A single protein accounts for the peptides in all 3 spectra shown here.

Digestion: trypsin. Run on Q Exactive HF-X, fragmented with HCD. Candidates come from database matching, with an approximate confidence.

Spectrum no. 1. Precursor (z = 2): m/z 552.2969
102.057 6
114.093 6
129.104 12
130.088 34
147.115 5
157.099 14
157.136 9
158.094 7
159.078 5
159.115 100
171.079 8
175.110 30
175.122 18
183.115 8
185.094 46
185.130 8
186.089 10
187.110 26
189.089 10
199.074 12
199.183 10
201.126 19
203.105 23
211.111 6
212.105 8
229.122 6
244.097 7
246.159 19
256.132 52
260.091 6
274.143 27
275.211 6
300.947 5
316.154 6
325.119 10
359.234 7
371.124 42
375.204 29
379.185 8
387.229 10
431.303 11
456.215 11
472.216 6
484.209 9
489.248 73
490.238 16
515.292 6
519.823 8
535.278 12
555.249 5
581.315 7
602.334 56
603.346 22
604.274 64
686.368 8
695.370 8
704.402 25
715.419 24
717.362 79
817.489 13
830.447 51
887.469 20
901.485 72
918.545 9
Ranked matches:
#1 TTALINDAER: 0.99
Peak identities:
y1+ 175.12
y3+ 375.20
y5+ 604.27
y6+ 717.36
y7+ 830.45
y8+ 901.49
b2+ 203.11
b3+ 274.14
b4+ 387.23
y1-NH3+ 158.09
y4-H2O+ 472.22
b2-H2O+ 185.09
b3-H2O+ 256.13
a2+ 175.11
a4+ 359.23
immonium E 102.06

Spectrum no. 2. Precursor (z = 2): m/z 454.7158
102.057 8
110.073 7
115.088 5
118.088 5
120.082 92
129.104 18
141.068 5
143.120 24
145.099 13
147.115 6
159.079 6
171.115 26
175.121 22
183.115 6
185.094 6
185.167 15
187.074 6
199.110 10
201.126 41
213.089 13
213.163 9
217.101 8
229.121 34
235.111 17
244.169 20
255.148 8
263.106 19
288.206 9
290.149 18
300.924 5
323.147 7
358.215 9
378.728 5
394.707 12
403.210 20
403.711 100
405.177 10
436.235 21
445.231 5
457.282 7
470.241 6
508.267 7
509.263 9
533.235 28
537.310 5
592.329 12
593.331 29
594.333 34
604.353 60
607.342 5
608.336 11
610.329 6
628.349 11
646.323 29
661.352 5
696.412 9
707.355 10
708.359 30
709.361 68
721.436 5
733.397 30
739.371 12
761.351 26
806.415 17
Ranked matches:
#1 FDIQDDR: 0.99
Peak identities:
y1+ 175.12
y2+ 290.15
y3+ 405.18
y4+ 533.24
y5+ 646.32
y6+ 761.35
b2+ 263.11
a2+ 235.11
immonium F 120.08

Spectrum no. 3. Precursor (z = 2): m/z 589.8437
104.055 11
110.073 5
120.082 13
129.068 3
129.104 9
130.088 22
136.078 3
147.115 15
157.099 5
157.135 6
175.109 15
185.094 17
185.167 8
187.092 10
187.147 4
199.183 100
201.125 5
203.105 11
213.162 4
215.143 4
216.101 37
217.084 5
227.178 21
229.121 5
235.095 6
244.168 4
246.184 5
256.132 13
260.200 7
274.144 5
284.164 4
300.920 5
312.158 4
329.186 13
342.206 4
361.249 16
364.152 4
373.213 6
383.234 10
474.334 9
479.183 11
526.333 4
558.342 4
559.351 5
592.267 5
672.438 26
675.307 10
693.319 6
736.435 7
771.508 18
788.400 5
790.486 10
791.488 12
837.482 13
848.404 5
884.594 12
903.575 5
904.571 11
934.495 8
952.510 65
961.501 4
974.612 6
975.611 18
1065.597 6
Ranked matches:
#1 LIDTFDITIK: 0.99
Peak identities:
y1+ 147.12
y2+ 260.20
y3+ 361.25
y4+ 474.33
y6+ 736.44
y7+ 837.48
y8+ 952.51
y9+ 1065.60
b2+ 227.18
b3+ 342.21
y1-H2O+ 129.10
y1-NH3+ 130.09
y8-H2O+ 934.50
a2+ 199.18
int IT-CO 187.15
int ID-CO 201.13
int IT 215.14
int DT 217.08
int ID 229.12
int DTF 364.15
int DTFD 479.18
immonium F 120.08

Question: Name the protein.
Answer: ATP-dependent helicase/deoxyribonuclease subunit B (rexB, A0ABM9V229, Leuconostoc gasicomitatum).

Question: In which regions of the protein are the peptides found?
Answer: TTALINDAER (635-644), LIDTFDITIK (709-718), FDIQDDR (961-967).

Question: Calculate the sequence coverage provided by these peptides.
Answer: Coverage: 27 of 1178 residues, 2%.